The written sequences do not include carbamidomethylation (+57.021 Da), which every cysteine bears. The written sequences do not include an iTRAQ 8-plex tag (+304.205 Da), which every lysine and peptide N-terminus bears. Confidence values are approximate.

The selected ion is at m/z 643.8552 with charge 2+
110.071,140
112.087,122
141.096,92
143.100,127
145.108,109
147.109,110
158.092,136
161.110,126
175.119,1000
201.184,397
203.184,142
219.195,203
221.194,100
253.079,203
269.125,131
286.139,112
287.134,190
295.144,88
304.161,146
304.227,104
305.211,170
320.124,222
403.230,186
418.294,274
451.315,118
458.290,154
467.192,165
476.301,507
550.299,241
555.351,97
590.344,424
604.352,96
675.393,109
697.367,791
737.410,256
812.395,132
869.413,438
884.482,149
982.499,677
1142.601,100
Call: IGDFFVER - 0.99
Mods: only the fixed ones; Chemical formula: C53[13C]7H91N14[15N]O16; Calculated mass: 1285.6973 Da; Matched intensity: 56%; Bonds covered: 7 of 7; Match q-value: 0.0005; Protein match: Uncharacterized protein (PHATRDRAFT_24120, B7GE82); Position in protein: 560-567; Species: Phaeodactylum tricornutum
Fragment annotation:
imm(R-NH3)	112.087
y1-NH3+	158.092
y1+	175.119
y2-NH3+	287.134
internal FF	295.144
y2+	304.161
cleaved tag	305.211
internal GDF	320.124
y3+	403.230
b1+	418.294
internal GDFF	467.192
y4+	550.299
b3+	590.344
y5+	697.367
b4+	737.410
y6+	812.395
y7+	869.413
b5+	884.482

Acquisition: The biological source of the sample is Phaeodactylum tricornutum. The sample: material: cells. For digestion, trypsin was used. Analysis was carried out on LTQ Orbitrap Velos.